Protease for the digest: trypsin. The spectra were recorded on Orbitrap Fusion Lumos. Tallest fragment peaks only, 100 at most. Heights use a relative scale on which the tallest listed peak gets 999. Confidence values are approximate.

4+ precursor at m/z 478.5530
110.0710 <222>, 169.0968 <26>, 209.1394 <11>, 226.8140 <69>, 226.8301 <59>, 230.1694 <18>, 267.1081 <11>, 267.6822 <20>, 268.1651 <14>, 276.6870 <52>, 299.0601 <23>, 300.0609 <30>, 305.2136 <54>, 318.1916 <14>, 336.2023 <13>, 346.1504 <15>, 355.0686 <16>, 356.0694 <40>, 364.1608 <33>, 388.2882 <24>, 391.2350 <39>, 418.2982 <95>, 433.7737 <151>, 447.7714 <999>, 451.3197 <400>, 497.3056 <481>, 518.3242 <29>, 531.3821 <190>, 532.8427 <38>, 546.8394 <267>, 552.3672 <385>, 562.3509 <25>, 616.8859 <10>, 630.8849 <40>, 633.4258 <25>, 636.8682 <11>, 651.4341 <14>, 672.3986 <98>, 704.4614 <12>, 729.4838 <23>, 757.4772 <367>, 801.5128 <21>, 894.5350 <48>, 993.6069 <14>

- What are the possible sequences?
  (+304.21)-ILPEHVVPAVTK(+304.21) - confident

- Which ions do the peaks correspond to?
  immonium H (110.0710), PA internal (169.0968), EH internal (267.1081), y2-H2O²⁺ (267.6822), VPA internal (268.1651), y2²⁺ (276.6870), whole tag (305.2136), HVV internal (336.2023), PEH-H2O internal (346.1504), PEH internal (364.1608), b1 (418.2982), b5²⁺ (447.7714), y1 (451.3197), b6²⁺ (497.3056), b2 (531.3821), b7²⁺ (546.8394), y2 (552.3672), b9²⁺ (630.8849), y3-H2O (633.4258), y3 (651.4341), y4-H2O (704.4614), a4 (729.4838), b4 (757.4772), y5-H2O (801.5128), b5 (894.5350), b6 (993.6069)